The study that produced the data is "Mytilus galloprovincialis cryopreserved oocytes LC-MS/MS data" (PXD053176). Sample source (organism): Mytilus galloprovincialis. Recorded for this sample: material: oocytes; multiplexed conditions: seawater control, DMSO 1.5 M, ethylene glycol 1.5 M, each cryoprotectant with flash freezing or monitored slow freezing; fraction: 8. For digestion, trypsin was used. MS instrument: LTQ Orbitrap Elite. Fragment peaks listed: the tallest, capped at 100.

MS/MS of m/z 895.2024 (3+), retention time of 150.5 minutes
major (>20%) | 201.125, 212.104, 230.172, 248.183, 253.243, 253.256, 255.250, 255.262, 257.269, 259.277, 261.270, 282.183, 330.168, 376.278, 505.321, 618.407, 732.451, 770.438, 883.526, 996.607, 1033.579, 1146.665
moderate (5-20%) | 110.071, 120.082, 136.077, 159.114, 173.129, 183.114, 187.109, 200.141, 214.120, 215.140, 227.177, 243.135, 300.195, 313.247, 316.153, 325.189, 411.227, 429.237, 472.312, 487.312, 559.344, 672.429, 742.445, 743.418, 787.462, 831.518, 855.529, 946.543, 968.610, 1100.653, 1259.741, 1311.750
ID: VSLELGGK[+229.1629]SPNIILSDVNIEK[+229.1629], probability 0.99
Modifications: a TMT 6/10/11-plex tag on K8 and a TMT 6/10/11-plex tag on K21
Elemental formula: C114[13C]8H209N27[15N]2O37
Precursor error: +10.4 ppm
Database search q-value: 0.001
Protein's organism: Mytilus galloprovincialis
Observed mass: 2682.585 Da
Residues whose order the peaks leave open: V1-S2, L5-S9, P10-N11
Assignments:
230.17 whole tag
732.45 y4
505.32 y2
376.28 y1
618.41 y3
282.18 b3-H2O
330.17 int. SLE
1033.58 y7
996.61 b8-NH3
1146.67 y8
1311.75 b11
429.24 b4
831.52 y5
559.34 int. GGK[+229.1629]S
187.11 b2
325.19 int. PNI
472.31 int. GGK[+229.1629]
946.54 y6
1100.65 b9
1259.74 y9
159.11 a2
316.15 int. LSD
411.23 b4-H2O
300.20 b3
487.31 y2-H2O